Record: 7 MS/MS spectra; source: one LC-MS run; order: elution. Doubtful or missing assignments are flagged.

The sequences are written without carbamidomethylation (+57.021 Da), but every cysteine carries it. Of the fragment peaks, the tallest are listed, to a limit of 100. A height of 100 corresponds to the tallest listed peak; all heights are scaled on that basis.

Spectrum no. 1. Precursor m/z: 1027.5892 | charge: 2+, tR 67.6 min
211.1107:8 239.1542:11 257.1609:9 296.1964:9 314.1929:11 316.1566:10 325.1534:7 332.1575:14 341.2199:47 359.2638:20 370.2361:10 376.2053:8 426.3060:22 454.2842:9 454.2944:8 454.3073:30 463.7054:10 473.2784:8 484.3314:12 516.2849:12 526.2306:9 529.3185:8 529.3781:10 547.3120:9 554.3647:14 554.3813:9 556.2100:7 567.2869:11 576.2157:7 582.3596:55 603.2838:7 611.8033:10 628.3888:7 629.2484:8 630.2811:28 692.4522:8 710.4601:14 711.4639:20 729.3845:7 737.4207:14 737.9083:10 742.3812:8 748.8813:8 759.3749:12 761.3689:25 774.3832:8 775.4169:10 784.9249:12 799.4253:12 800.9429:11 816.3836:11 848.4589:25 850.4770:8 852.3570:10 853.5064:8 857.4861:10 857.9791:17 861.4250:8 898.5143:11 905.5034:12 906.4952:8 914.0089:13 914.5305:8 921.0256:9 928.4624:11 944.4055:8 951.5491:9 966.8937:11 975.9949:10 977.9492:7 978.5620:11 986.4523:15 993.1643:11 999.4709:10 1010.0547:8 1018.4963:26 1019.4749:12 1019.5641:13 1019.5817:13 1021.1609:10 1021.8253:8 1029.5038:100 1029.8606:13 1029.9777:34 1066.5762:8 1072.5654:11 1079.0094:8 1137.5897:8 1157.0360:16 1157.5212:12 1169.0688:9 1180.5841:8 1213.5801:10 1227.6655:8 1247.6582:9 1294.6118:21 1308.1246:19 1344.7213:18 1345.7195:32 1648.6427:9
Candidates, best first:
#1 VQLLQKPGSDQSPFAVLVK (prob. 0.99)
Modifications: none; Formula: C94H156N24O27; Theoretical neutral mass: 2053.1572 Da; Share of listed intensity explained: 25%; Observed mass: 2053.164 Da
Explained peaks: b2-NH3 at 211.1107, b3 at 341.2199, y3 at 359.2638, a4 at 426.3060, b4 at 454.3073, y5 at 529.3781, a5 at 554.3647, b5 at 582.3596, b6-H2O at 692.4522, b6 at 710.4601, y15^2 at 800.9429, b16^2 at 848.4589, y16^2 at 857.4861, y17-NH3^2 at 905.5034, y17^2 at 914.0089, b9 at 951.5491, b10 at 1066.5762, y12 at 1247.6582, y13 at 1344.7213
Likely co-fragmented peptide: MCAATLLFEGTTNEVNQR, 2+, precursor 1027.99. Ions: y6 at 759.3749, b7 at 761.3689, y9 at 1018.4963, y11 at 1294.6118

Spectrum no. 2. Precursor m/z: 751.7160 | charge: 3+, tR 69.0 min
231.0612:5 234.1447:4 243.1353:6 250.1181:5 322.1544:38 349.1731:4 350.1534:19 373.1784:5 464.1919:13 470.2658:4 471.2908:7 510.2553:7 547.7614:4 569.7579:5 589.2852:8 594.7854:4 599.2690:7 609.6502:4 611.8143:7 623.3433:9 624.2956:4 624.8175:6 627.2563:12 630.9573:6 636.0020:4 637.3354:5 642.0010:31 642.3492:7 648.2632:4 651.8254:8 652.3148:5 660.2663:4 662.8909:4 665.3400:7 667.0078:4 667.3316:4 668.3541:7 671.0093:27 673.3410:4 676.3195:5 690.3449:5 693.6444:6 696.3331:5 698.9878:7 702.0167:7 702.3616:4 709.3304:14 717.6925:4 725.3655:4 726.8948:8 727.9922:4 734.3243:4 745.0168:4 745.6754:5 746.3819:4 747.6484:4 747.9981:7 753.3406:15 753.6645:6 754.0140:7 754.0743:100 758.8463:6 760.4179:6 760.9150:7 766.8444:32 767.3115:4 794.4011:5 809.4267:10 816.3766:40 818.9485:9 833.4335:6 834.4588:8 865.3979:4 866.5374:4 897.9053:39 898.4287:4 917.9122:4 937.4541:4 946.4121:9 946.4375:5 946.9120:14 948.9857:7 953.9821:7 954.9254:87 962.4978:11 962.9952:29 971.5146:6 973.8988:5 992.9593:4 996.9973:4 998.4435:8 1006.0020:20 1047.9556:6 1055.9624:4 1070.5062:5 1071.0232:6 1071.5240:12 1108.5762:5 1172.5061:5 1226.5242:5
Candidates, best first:
#1 LESPCFAIINHDASNLPNLK (prob. 0.90)
Modifications: only the fixed ones; Formula: C99H157N27O31S; Theoretical neutral mass: 2252.1260 Da; Share of listed intensity explained: 15%; Observed mass: 2252.126 Da
Explained peaks: b2 at 243.1353, y4 at 471.2908, y11^2 at 611.8143, y17^3 at 642.0010, y12^2 at 668.3541, y18^3 at 671.0093, b6 at 734.3243, y14^2 at 760.4179, y14^2 iso1 at 760.9150, y17-NH3^2 at 953.9821, y17^2 at 962.4978, y9 at 971.5146, y18-H2O^2 at 996.9973, y18^2 at 1006.0020, y10 at 1108.5762

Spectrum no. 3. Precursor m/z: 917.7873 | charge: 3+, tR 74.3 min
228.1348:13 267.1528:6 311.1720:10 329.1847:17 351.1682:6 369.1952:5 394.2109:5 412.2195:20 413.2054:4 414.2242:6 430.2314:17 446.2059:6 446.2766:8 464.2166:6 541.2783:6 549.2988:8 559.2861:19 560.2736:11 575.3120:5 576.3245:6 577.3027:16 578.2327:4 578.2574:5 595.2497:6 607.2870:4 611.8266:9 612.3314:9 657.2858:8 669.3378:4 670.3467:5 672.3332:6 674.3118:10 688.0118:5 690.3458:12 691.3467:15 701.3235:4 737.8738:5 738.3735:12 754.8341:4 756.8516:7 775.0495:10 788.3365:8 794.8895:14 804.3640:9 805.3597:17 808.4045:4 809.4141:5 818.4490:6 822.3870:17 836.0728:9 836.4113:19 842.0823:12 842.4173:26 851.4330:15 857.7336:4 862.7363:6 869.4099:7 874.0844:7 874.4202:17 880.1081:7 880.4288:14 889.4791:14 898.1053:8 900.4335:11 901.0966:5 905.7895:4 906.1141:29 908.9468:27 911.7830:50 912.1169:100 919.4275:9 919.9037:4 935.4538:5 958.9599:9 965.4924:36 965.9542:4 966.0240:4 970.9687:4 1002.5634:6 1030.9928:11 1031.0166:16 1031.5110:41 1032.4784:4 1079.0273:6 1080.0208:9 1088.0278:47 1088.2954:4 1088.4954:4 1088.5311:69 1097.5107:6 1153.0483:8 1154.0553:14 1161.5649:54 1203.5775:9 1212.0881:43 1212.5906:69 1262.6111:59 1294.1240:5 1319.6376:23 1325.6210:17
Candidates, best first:
#1 INTTFNMIDLNHDGYIAKDEWLK (prob. 0.50)
#2 INTTFNMIDLNHDGYIAKDEWIK (prob. 0.50)
The sequence fits with Ile and with Leu.
Observed mass: 2750.340 Da
Explained peaks under the best match: b2 at 228.1348, b3-H2O at 311.1720, b3 at 329.1847, b4-H2O at 412.2195, b4-NH3 at 413.2054, b4 at 430.2314, y3 at 446.2766, NTTF internal at 464.2166, b5-H2O at 559.2861, b5-NH3 at 560.2736, y4 at 575.3120, b5 at 577.3027, y10^2 at 611.8266, y10^2 iso1 at 612.3314, y11^2 at 669.3378, y5-H2O at 672.3332, b6-NH3 at 674.3118, y5 at 690.3458, b6 at 691.3467, y12^2 at 737.8738, b13-NH3^2 at 756.8516, y13^2 at 794.8895, b7-H2O at 804.3640, b7-NH3 at 805.3597, y6 at 818.4490, b7 at 822.3870, y21^3 at 842.0823, y14-H2O^2 at 842.4173, y14^2 at 851.4330, y7 at 889.4791, y15-NH3^2 at 900.4335, y15^2 at 908.9468, p-H2O^3 at 911.7830, p-NH3^3 at 912.1169, b8 at 935.4538, b17-NH3^2 at 958.9599, y16^2 at 965.4924, y8 at 1002.5634, y17^2 at 1031.0166, b18^2 at 1031.5110, b9-H2O at 1032.4784, y18-H2O^2 at 1079.0273, b19-H2O^2 at 1080.0208, y18^2 at 1088.0278, y18^2 iso1 at 1088.5311, y19-NH3^2 at 1153.0483, y19^2 at 1161.5649, y20-NH3^2 at 1203.5775, y20^2 at 1212.0881, y20^2 iso1 at 1212.5906, y21^2 at 1262.6111, b22-H2O^2 at 1294.1240, y22^2 at 1319.6376

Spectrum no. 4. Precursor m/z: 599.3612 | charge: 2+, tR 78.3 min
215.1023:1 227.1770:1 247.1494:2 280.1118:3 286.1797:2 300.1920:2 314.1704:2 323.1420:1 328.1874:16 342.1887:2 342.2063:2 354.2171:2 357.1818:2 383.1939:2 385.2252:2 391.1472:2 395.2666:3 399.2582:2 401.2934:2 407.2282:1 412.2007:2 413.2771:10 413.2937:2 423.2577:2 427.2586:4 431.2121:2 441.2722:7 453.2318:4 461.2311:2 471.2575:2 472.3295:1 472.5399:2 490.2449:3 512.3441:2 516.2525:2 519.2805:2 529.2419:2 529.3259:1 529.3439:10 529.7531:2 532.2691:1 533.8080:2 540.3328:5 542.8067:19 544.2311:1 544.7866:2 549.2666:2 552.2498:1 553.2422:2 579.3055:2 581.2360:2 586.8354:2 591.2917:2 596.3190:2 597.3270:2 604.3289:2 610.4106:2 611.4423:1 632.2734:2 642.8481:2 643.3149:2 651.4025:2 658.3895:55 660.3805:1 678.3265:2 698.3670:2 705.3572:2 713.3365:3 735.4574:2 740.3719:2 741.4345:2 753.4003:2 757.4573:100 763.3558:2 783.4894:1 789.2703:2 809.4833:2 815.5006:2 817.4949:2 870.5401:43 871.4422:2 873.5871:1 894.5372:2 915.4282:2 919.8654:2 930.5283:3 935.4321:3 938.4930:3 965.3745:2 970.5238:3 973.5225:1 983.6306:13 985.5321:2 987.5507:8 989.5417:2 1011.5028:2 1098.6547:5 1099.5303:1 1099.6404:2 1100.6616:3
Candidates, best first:
#1 VDLLVEQILR (prob. 0.99)
Modifications: none; Formula: C54H96N14O16; Theoretical neutral mass: 1196.7129 Da; Share of listed intensity explained: 61%; Observed mass: 1196.708 Da
Explained peaks: b2 at 215.1023, LL internal at 227.1770, a3 at 300.1920, b3 at 328.1874, y3 at 401.2934, a4 at 413.2771, b4-H2O at 423.2577, y7-NH3^2 at 427.2586, b4 at 441.2722, a5 at 512.3441, y4 at 529.3439, b5 at 540.3328, y5 at 658.3895, y6 at 757.4573, y7 at 870.5401, y8 at 983.6306, y9 at 1098.6547

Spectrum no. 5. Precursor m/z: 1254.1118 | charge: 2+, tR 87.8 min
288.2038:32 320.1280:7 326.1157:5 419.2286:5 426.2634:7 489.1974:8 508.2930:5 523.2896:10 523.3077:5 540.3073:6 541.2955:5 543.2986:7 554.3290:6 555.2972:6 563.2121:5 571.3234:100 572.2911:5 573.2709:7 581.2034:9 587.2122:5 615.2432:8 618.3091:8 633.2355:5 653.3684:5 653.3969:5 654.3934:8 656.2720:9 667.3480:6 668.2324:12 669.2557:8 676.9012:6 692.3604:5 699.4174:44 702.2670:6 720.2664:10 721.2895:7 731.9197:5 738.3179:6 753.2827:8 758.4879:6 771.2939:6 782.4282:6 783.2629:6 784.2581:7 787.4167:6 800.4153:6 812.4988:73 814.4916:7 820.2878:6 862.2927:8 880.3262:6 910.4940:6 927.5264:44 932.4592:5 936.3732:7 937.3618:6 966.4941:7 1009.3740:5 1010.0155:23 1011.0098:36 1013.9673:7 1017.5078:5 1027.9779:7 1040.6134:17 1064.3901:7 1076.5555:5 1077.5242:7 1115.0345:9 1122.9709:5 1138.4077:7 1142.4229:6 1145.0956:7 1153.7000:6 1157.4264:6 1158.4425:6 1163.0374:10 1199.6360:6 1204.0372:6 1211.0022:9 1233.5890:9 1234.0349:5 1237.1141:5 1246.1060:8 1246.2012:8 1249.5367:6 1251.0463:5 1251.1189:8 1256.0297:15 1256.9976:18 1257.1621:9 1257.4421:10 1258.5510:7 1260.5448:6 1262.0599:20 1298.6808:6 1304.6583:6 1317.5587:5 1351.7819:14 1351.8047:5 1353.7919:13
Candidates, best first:
#1 (-17.03)-QVYDSGSCFEPTILDIKPADLR (prob. 0.99)
Modifications: cyclisation to pyroglutamate on the N-terminus; Formula: C111H171N27O37S; Theoretical neutral mass: 2506.2050 Da; Share of listed intensity explained: 41%; Observed mass: 2506.209 Da
Explained peaks: y2 at 288.2038, b4 at 489.1974, PTILD internal at 540.3073, y5 at 571.3234, b6-H2O at 615.2432, y6 at 699.4174, b7-H2O at 702.2670, y13-H2O^2 at 731.9197, y7 at 812.4988, b8-H2O at 862.2927, b8 at 880.3262, y8-NH3 at 910.4940, y8 at 927.5264, y17^2 at 966.4941, b9-H2O at 1009.3740, y18^2 at 1010.0155, y9 at 1040.6134, b10-H2O at 1138.4077, y10 at 1153.7000, y12 at 1351.8047

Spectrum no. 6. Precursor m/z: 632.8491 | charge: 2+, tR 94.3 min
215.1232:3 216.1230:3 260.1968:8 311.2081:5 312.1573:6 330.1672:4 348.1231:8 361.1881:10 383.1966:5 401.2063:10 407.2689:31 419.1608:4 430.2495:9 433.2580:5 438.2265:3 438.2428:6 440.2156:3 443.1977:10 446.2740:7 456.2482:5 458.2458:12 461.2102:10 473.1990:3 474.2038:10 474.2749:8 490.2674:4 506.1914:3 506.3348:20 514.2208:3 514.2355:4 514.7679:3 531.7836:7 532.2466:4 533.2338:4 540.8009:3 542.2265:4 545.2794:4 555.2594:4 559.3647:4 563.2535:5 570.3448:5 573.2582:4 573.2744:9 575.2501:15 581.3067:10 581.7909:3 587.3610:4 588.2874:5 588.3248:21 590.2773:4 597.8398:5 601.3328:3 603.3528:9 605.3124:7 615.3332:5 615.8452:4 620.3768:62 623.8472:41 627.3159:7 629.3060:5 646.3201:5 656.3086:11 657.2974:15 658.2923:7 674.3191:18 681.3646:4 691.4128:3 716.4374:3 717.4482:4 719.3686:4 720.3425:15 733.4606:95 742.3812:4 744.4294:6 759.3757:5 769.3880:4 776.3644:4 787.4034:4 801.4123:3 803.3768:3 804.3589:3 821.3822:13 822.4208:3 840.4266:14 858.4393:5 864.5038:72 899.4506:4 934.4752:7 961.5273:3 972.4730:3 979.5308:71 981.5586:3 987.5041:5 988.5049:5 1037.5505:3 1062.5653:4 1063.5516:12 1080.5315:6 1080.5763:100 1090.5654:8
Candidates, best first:
#1 ALTDMLNVFLK (prob. 0.99)
Modifications: none; Formula: C58H97N13O16S; Theoretical neutral mass: 1263.6897 Da; Share of listed intensity explained: 66%; Observed mass: 1263.684 Da
Explained peaks: y2 at 260.1968, LTD-H2O internal at 312.1573, LTD internal at 330.1672, TDM internal at 348.1231, NVF internal at 361.1881, b4-H2O at 383.1966, b4 at 401.2063, y3 at 407.2689, MLNV internal at 458.2458, LTDM internal at 461.2102, DMLN internal at 474.2038, LNVF internal at 474.2749, y8^2 at 490.2674, y4 at 506.3348, b5-H2O at 514.2355, y9-H2O^2 at 531.7836, b5 at 532.2466, y9^2 at 540.8009, y10-H2O^2 at 588.3248, y5-NH3 at 603.3528, y5 at 620.3768, p-H2O^2 at 623.8472, b6-H2O at 627.3159, y6-NH3 at 716.4374, y6 at 733.4606, b7 at 759.3757, b8-H2O at 840.4266, b8 at 858.4393, y7 at 864.5038, y8-H2O at 961.5273, y8 at 979.5308, b9-H2O at 987.5041, b9-H2O iso1 at 988.5049, y9-H2O at 1062.5653, y9-NH3 at 1063.5516, y9 at 1080.5763

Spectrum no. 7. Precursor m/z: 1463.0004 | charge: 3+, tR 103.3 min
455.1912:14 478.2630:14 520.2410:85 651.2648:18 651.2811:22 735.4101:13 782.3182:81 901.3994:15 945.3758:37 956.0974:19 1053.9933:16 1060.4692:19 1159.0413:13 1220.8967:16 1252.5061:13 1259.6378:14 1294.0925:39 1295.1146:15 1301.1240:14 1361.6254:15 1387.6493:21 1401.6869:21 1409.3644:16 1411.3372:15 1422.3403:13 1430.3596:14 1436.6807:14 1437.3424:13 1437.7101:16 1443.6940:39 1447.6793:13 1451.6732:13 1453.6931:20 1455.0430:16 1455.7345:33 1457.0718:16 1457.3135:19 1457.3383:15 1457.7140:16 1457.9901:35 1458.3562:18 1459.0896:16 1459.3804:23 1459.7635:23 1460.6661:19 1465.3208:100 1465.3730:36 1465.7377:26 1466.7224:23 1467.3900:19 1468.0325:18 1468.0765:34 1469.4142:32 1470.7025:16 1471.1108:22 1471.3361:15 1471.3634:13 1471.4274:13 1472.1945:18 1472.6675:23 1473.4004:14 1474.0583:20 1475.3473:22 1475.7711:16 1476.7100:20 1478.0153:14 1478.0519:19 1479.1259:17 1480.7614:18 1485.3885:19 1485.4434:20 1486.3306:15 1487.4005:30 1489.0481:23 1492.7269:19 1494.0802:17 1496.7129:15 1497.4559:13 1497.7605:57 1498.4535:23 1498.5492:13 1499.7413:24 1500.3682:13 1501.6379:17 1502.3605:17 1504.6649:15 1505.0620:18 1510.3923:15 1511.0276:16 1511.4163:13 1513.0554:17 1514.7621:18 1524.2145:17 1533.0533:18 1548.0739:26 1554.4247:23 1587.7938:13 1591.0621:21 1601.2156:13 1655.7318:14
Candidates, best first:
#1 EHIELLENLYQYYYDLSEAEAWLGEQELYMMSEER (prob. 0.30)
#2 EHLELLENLYQYYYDLSEAEAWLGEQELYMMSEER (prob. 0.30)
#3 another sequence or form (prob. 0.40)
The sequence fits with Ile and with Leu.
Observed mass: 4385.979 Da
Explained peaks under the best match: y4 at 520.2410, y5 at 651.2811, b6 at 735.4101, y6 at 782.3182, y7 at 945.3758, b21^2 at 1294.0925, b23^2 at 1443.6940, p-NH3^3 at 1457.3135, b24^2 at 1472.1945, y12 at 1501.6379

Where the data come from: Organism: Adineta vaga. Conditions of this sample: material: whole animal soluble protein extract. Digestion was done with trypsin. The mass spectrometer was timsTOF Pro.